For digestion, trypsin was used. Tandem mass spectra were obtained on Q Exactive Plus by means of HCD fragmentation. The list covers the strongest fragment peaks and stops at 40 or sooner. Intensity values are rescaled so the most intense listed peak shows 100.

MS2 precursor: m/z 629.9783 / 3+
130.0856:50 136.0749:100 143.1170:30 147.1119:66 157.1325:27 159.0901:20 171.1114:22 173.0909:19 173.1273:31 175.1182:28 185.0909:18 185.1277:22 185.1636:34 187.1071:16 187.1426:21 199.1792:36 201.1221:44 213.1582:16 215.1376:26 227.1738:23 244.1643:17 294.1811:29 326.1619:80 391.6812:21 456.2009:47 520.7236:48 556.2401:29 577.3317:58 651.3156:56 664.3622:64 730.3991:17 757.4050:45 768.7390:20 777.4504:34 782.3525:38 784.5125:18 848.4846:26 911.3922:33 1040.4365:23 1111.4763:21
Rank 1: HRLEDMEQ[+0.9840]ALSPSVFK, probability 0.99
Mass error: -3.5 ppm
Intensity explained: 64%
Precursor neutral mass: 1886.913 Da
Fragment assignments: y1-NH3 at 130.0856 | y1 at 147.1119 | int AL-CO at 157.1325 | int LS-CO at 173.1273 | int SP at 185.0909 | int AL at 185.1277 | int SV at 187.1071 | int LS at 201.1221 | y2 at 294.1811 | b5^2+ at 326.1619 | b6^2+ at 391.6812 | b7^2+ at 456.2009 | b8^2+ at 520.7236 | b9^2+ at 556.2401 | y5 at 577.3317 | b5 at 651.3156 | y6 at 664.3622 | y7 at 777.4504 | b6 at 782.3525 | y8 at 848.4846 | b7 at 911.3922 | b8 at 1040.4365 | b9 at 1111.4763